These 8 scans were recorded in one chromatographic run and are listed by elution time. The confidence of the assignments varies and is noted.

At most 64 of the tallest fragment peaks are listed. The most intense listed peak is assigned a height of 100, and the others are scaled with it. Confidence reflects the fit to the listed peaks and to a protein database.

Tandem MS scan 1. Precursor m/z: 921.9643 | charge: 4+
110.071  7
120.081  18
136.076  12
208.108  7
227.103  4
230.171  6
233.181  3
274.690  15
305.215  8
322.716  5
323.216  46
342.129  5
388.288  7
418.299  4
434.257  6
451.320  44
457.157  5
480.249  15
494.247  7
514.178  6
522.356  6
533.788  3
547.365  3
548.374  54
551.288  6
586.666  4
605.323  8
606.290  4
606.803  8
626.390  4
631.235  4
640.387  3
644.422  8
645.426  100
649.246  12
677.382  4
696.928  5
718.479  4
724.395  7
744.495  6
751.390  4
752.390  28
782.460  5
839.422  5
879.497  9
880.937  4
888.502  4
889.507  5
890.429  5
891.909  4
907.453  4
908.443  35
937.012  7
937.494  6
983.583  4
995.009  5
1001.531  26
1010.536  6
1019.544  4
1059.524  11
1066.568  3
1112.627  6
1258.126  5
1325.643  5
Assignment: (tmtpro)-ENGFSS(ph)PPQIK(tmtpro)DEPEDDGYFVPPK(tmtpro)
Certainty: 0.98
Calculated monoisotopic mass: 3683.8218 Da
Mass error: +1.7 ppm
Share of listed intensity explained: 66%
Peak labels: 451.32 = y(1) +K(tmtpro), 548.37 = y(2) +P, 274.69 = y(2) 2+, 645.43 = y(3) +P, 323.22 = y(3) 2+, 744.50 = y(4) +V, 434.26 = b(1) +(tmtpro)-E, 605.32 = b(3) +NG, 752.39 = b(4) +F, 839.42 = b(5) +S, 937.49 = b(11) 2+, 995.01 = b(12) 2+ +D, 1059.52 = b(13) 2+ +E, 908.44 = b(6)-H3PO4, 888.50 = b(11)-H3PO4 2+, 1010.54 = b(13)-H3PO4 2+, 724.40 = a(4), 227.10 = EP internal, 342.13 = DEP internal, 457.16 = PEDD internal, 514.18 = PEDDG internal, 677.38 = K(tmtpro)DE internal, 983.58 = PPQIK(tmtpro)D internal, 120.08 = imm F, 136.08 = imm Y, 305.22 = cleaved tag

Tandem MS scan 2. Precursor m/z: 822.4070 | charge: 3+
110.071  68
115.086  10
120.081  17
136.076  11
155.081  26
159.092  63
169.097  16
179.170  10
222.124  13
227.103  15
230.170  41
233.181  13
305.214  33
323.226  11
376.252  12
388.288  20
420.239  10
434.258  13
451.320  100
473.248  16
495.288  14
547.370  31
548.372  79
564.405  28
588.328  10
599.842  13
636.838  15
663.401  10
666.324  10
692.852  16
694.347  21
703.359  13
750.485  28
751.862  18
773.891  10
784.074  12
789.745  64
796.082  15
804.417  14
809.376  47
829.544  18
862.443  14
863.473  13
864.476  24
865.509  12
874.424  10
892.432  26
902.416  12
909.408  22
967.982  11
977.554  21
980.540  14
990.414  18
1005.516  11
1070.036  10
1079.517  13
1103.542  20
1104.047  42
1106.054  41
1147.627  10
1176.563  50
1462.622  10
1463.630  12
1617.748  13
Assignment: (tmtpro)-EGSSRPVWS(ph)DDDWLK(tmtpro)
Certainty: 0.40
Not ruled out: (tmtpro)-EGS(ph)SRPVWSDDDWLK(tmtpro) (confidence 0.30); (tmtpro)-EGSS(ph)RPVWSDDDWLK(tmtpro) (confidence 0.25)
Peak labels under the best match: 451.32 = y(1) +K(tmtpro), 564.41 = y(2) +L, 750.49 = y(3) +W, 865.51 = y(4) +D, 980.54 = y(5) +D, 434.26 = b(1) +(tmtpro)-E, 773.89 = y(10)-H3PO4 2+, 892.43 = y(11)-NH3 2+, 804.42 = b(5)-NH3, 636.84 = b(9)-H3PO4 2+, 694.35 = b(10)-H3PO4 2+, 751.86 = b(11)-H3PO4 2+, 1617.75 = b(12)-H3PO4, 809.38 = b(12)-H3PO4 2+, 902.42 = b(13)-H3PO4 2+, 789.75 = p-H3PO4 3+, 159.09 = imm W, 305.21 = cleaved tag

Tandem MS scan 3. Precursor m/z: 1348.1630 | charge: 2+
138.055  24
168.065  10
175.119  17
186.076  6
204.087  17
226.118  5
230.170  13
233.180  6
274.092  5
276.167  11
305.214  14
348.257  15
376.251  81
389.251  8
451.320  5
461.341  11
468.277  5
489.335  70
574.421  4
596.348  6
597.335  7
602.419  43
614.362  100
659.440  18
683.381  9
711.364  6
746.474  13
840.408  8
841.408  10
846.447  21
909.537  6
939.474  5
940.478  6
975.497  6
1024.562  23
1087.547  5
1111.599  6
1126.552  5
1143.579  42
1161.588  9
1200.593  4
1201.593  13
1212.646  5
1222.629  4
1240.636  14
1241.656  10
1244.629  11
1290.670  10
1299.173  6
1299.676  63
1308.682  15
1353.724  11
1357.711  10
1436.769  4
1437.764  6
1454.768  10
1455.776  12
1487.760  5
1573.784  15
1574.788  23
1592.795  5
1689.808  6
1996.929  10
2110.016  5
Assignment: (tmtpro)-AILGSYDSELTPAEYS(ph)PQLTR
Certainty: 0.99
Calculated monoisotopic mass: 2694.3114 Da
Mass error: +0.0 ppm
Share of listed intensity explained: 70%
Peak labels: 175.12 = y(1) +R, 276.17 = y(2) +T, 389.25 = y(3) +L, 614.36 = y(5) +PQ, 376.25 = b(1) +(tmtpro)-A, 489.34 = b(2) +I, 602.42 = b(3) +L, 659.44 = b(4) +G, 746.47 = b(5) +S, 909.54 = b(6) +Y, 1024.56 = b(7) +D, 1111.60 = b(8) +S, 1240.64 = b(9) +E, 1353.72 = b(10) +L, 1454.77 = b(11) +T, 596.35 = y(5)-H2O, 597.34 = y(5)-NH3, 683.38 = y(6)-H3PO4, 846.45 = y(7)-H3PO4, 975.50 = y(8)-H3PO4, 1143.58 = y(10)-H3PO4, 1244.63 = y(11)-H3PO4, 1357.71 = y(12)-H3PO4, 1573.78 = y(14)-H3PO4, 1222.63 = b(9)-H2O, 1436.77 = b(11)-H2O, 348.26 = a(1), 461.34 = a(2), 574.42 = a(3), 1212.65 = a(9), 1299.17 = p-H3PO4 2+, 226.12 = PQ internal, 305.21 = cleaved tag, 1437.76 = b(11)-H2O iso1, 1455.78 = b(11) iso1, 1574.79 = y(14)-H3PO4 iso1

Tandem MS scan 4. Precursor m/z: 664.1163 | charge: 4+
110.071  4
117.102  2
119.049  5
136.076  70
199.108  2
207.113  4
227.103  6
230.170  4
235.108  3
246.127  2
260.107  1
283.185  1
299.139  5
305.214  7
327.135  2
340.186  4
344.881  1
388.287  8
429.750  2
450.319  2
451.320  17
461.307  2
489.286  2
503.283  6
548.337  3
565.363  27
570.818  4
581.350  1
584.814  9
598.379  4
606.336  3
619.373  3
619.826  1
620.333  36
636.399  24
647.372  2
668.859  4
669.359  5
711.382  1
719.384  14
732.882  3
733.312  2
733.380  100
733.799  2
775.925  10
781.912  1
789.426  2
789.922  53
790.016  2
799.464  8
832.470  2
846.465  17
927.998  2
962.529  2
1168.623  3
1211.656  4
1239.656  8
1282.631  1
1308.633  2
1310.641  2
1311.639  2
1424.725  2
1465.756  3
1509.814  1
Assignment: (tmtpro)-RHPYFYAPELLYYANK(tmtpro)
Certainty: 0.99
Calculated monoisotopic mass: 2652.4350 Da
Mass error: +0.4 ppm
Share of listed intensity explained: 83%
Peak labels: 451.32 = y(1) +K(tmtpro), 565.36 = y(2) +N, 283.19 = y(2) 2+, 636.40 = y(3) +A, 799.46 = y(4) +Y, 962.53 = y(5) +Y, 598.38 = b(2) +(tmtpro)-RH, 429.75 = b(4) 2+ +PY, 503.28 = b(5) 2+ +F, 1168.62 = b(6) +Y, 584.81 = b(6) 2+, 1239.66 = b(7) +A, 620.33 = b(7) 2+, 668.86 = b(8) 2+ +P, 1465.76 = b(9) +E, 733.38 = b(9) 2+, 789.92 = b(10) 2+ +L, 846.47 = b(11) 2+ +L, 928.00 = b(12) 2+ +Y, 548.34 = y(2)-NH3, 619.37 = y(3)-NH3, 581.35 = b(2)-NH3, 199.11 = PE-CO internal, 207.11 = YA-CO internal, 227.10 = PE internal, 235.11 = YA internal, 299.14 = YY-CO internal, 327.14 = YY internal, 340.19 = PEL internal, 110.07 = imm H, 136.08 = imm Y, 305.21 = cleaved tag, 669.36 = b(8) 2+ iso1

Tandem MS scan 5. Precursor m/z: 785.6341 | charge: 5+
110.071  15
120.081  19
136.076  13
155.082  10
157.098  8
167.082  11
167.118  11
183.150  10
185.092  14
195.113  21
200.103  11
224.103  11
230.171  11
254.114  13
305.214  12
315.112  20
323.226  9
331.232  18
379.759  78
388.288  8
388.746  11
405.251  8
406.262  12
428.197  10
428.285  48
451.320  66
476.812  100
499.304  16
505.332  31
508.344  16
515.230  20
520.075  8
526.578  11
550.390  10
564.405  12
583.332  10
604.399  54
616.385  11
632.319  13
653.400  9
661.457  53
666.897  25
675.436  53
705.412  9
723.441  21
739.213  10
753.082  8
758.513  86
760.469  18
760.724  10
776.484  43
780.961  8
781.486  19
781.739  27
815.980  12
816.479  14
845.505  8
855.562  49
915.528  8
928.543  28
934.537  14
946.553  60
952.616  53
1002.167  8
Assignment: (tmtpro)-TVVATST(ph)PPPLINAQQASPGC(cam)ISPSLPPPPLK(tmtpro)
Certainty: 0.55
Not ruled out: (tmtpro)-TVVATS(ph)TPPPLINAQQASPGC(cam)ISPSLPPPPLK(tmtpro) (confidence 0.25); none of these (confidence 0.20)
Peak labels under the best match: 451.32 = y(1) +K(tmtpro), 564.41 = y(2) +L, 661.46 = y(3) +P, 331.23 = y(3) 2+, 758.51 = y(4) +P, 379.76 = y(4) 2+, 855.56 = y(5) +P, 428.29 = y(5) 2+, 952.62 = y(6) +P, 476.81 = y(6) 2+, 406.26 = b(1) +(tmtpro)-T, 505.33 = b(2) +V, 604.40 = b(3) +V, 675.44 = b(4) +A, 776.48 = b(5) +T, 616.39 = y(9)-H2O 2+, 845.51 = b(6)-H2O, 946.55 = b(7)-H3PO4, 155.08 = PG internal, 157.10 = SP-CO internal, 167.08 = SP-H2O internal, 167.12 = PP-CO internal, 185.09 = SP internal, 195.11 = PP internal, 200.10 = AQ internal, 315.11 = PGC(cam) internal, 405.25 = PPPL internal, 428.20 = PGC(cam)I internal, 515.23 = PGC(cam)IS internal, 305.21 = cleaved tag

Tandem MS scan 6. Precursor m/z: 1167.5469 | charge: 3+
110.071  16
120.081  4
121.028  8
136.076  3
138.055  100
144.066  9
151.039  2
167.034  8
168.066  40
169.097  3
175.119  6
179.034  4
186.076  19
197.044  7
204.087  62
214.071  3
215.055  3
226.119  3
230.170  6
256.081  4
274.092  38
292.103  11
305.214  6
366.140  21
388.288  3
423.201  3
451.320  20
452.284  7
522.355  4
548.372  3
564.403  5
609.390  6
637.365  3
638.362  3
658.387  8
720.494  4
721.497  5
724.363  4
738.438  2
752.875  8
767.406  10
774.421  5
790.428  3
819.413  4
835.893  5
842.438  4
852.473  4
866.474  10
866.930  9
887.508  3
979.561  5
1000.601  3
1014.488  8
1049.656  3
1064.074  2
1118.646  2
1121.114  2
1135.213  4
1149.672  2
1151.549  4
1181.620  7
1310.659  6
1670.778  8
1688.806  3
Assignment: (tmtpro)-FWEVISDEHGIDPTGTYHGDS(ph)DLQLER
Certainty: 0.90
Calculated monoisotopic mass: 3499.5894 Da
Mass error: +8.4 ppm
Share of listed intensity explained: 24%
Peak labels: 175.12 = y(1) +R, 658.39 = y(5), 452.28 = b(1) +(tmtpro)-F, 638.36 = b(2) +W, 767.41 = b(3) +E, 866.47 = b(4) +V, 979.56 = b(5) +I, 1181.62 = b(7) +SD, 1310.66 = b(8) +E, 724.36 = b(9) 2+ +H, 752.88 = b(10) 2+ +G, 866.93 = b(12) 2+ +ID, 842.44 = y(7)-H3PO4, 1014.49 = y(9)-H3PO4, 1151.55 = y(10)-H3PO4, 1670.78 = y(15)-H3PO4, 835.89 = y(15)-H3PO4 2+, 423.20 = HGID internal, 110.07 = imm H, 120.08 = imm F, 136.08 = imm Y, 305.21 = cleaved tag

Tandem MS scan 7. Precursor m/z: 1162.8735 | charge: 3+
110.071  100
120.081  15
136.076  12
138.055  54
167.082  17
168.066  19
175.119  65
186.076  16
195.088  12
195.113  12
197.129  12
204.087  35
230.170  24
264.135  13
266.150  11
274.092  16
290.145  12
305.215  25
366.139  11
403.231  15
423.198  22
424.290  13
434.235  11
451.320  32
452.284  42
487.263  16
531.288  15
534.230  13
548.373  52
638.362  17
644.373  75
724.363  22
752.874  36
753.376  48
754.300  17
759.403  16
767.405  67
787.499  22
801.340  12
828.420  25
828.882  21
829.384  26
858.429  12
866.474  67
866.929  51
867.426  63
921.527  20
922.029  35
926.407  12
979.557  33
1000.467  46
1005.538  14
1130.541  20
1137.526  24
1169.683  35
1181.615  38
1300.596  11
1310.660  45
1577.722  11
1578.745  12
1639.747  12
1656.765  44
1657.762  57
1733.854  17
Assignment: (tmtpro)-FWEVISDEHGIDPTGTYHGDS(ph)DLQLDR
Certainty: 0.90
Calculated monoisotopic mass: 3485.5737 Da
Mass error: +7.1 ppm
Share of listed intensity explained: 61%
Peak labels: 175.12 = y(1) +R, 290.15 = y(2) +D, 403.23 = y(3) +L, 531.29 = y(4) +Q, 266.15 = y(4) 2+, 644.37 = y(5) +L, 759.40 = y(6) +D, 926.41 = y(7) +S(ph), 452.28 = b(1) +(tmtpro)-F, 638.36 = b(2) +W, 767.41 = b(3) +E, 866.47 = b(4) +V, 979.56 = b(5) +I, 1181.62 = b(7) +SD, 1310.66 = b(8) +E, 724.36 = b(9) 2+ +H, 752.87 = b(10) 2+ +G, 866.93 = b(12) 2+ +ID, 828.42 = y(7)-H3PO4, 1000.47 = y(9)-H3PO4, 1137.53 = y(10)-H3PO4, 1300.60 = y(11)-H3PO4, 828.88 = y(15)-H3PO4 2+, 424.29 = a(1), 195.09 = HG internal, 423.20 = HGID internal, 110.07 = imm H, 120.08 = imm F, 136.08 = imm Y, 305.22 = cleaved tag, 753.38 = b(10) 2+ iso1, 829.38 = y(15)-H3PO4 2+ iso1, 867.43 = b(12) 2+ iso1

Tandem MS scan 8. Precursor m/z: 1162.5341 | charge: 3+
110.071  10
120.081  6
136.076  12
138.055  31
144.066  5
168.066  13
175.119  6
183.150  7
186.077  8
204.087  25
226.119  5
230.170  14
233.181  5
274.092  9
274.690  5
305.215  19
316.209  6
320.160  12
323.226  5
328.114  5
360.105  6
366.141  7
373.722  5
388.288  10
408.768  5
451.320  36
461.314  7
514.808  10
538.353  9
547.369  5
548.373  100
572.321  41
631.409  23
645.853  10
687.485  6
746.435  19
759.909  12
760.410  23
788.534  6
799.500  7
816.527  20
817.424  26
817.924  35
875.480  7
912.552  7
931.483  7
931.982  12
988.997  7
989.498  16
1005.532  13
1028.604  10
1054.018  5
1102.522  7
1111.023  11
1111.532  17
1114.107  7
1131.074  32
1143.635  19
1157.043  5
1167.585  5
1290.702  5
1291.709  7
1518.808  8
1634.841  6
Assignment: (tmtpro)-RILEPDDFLDDLDDEDYEEDT(ph)PK(tmtpro)
Certainty: 0.99
Calculated monoisotopic mass: 3484.5944 Da
Mass error: -4.0 ppm
Share of listed intensity explained: 65%
Peak labels: 451.32 = y(1) +K(tmtpro), 548.37 = y(2) +P, 274.69 = y(2) 2+, 461.31 = b(1) +(tmtpro)-R, 687.49 = b(3) +IL, 816.53 = b(4) +E, 408.77 = b(4) 2+, 1028.60 = b(6) +PD, 514.81 = b(6) 2+, 1143.64 = b(7) +D, 572.32 = b(7) 2+, 1290.70 = b(8) +F, 645.85 = b(8) 2+, 1518.81 = b(10) +LD, 759.91 = b(10) 2+, 817.42 = b(11) 2+ +D, 931.48 = b(13) 2+ +LD, 989.00 = b(14) 2+ +D, 1111.02 = b(16) 2+ +ED, 631.41 = y(3)-H3PO4, 316.21 = y(3)-H3PO4 2+, 746.44 = y(4)-H3PO4, 373.72 = y(4)-H3PO4 2+, 875.48 = y(5)-H3PO4, 1167.59 = y(7)-H3PO4, 799.50 = b(4)-NH3, 1102.52 = b(16)-NH3 2+, 788.53 = a(4), 328.11 = PDD internal, 360.11 = DDE internal, 120.08 = imm F, 136.08 = imm Y, 305.22 = cleaved tag, 817.92 = b(11) 2+ iso1, 931.98 = b(13) 2+ iso1, 1111.53 = b(16) 2+ iso1, 1291.71 = b(8) iso1

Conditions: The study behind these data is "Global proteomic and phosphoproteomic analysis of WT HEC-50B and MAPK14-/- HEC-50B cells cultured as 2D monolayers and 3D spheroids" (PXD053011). The analysed material came from Homo sapiens. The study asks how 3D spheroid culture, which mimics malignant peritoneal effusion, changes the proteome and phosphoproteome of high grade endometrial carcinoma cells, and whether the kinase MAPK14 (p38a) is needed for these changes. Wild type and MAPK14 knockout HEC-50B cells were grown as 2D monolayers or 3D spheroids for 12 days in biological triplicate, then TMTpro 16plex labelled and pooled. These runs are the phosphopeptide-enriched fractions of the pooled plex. Enzyme: trypsin. Acquisition: HCD on Orbitrap Exploris 480.